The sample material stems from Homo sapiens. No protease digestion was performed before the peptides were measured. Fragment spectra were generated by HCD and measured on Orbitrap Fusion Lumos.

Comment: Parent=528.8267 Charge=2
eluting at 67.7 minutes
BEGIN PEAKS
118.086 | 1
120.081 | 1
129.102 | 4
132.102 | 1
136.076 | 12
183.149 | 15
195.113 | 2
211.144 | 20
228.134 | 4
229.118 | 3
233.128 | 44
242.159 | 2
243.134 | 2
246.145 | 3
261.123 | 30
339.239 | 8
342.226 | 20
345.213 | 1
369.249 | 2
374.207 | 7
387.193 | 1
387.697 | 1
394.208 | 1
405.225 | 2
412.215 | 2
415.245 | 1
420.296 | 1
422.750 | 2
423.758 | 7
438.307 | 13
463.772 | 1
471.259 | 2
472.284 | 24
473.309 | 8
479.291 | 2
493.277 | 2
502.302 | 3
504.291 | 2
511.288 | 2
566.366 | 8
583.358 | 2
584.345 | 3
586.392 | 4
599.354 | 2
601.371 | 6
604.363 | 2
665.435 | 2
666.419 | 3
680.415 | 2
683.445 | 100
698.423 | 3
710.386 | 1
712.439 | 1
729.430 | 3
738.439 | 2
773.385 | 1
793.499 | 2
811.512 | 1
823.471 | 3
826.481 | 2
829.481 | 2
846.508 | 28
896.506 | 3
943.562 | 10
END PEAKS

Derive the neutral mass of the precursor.
1055.639 Da, found by subtracting 1.00728 from the m/z and multiplying the difference by 2.

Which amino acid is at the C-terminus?
Valine (V).

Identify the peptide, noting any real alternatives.
IPYPIKVQV
P(correct): 0.99

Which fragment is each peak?
y6: 683.45
PY-CO internal: 233.13
PY internal: 261.12
y7: 846.51
y8²⁺: 472.28
b2: 211.14
y6²⁺: 342.23
a2: 183.15
PIKV internal: 438.31
imm Y: 136.08
y8: 943.56
PIK internal: 339.24
y4: 473.31
PIKVQ internal: 566.37
b3: 374.21
y7²⁺: 423.76
y2-H2O: 228.13
y5: 586.39
y6-NH3: 666.42
b5: 584.35
PYPIKV internal: 698.42
YPIK internal: 502.30
y2: 246.15
y2-NH3: 229.12
b7-H2O: 793.50
b4: 471.26
y7-NH3: 829.48
PYPIK internal: 599.35
b7: 811.51
b6: 712.44
y1: 118.09
y8-NH3²⁺: 463.77
y7-NH3²⁺: 415.25
y3: 345.21

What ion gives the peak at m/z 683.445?
The ion at m/z 683.445 is y6, corresponding to the last 6 residues (PIKVQV), charge 1+.

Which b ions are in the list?
b2, b3, b4, b5, b6 and b7.